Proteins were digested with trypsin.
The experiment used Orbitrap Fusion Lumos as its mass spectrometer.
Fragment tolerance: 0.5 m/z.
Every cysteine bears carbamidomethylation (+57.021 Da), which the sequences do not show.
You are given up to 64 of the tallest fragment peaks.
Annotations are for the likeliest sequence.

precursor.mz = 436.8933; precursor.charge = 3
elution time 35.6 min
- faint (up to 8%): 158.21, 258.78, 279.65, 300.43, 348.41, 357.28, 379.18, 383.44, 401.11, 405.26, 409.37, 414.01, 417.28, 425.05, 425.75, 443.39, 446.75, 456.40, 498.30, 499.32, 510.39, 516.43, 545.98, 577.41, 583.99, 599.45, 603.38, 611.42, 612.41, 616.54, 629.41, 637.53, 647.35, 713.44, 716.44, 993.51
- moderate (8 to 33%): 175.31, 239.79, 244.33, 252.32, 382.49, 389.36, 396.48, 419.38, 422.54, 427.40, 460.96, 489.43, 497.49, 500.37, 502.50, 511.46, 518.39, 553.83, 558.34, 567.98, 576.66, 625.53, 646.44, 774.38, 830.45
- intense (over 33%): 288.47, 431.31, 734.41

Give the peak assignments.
{"175.31": "y1", "389.36": "y3", "518.39": "y4", "734.41": "y6", "396.48": "b6²⁺", "460.96": "b7²⁺", "511.46": "b8²⁺", "158.21": "y1-NH3", "500.37": "y4-H2O", "443.39": "b3-NH3", "558.34": "b4-NH3", "502.50": "b8-H2O²⁺", "288.47": "y2 or b4²⁺", "567.98": "b9²⁺ or y9-H2O²⁺", "431.31": "precursor-H2O³⁺"}

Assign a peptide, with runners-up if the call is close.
{"RRFDSEETLR": "firm"}

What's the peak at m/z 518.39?
Ion: y4. m/z: 518.39. Corresponds to the last 4 residues (ETLR), charge 1+.

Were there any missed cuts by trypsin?
2, located after R1 and R2.

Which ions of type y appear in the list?
y1, y3, y4 and y6.

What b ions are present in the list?
b6, b7 and b8.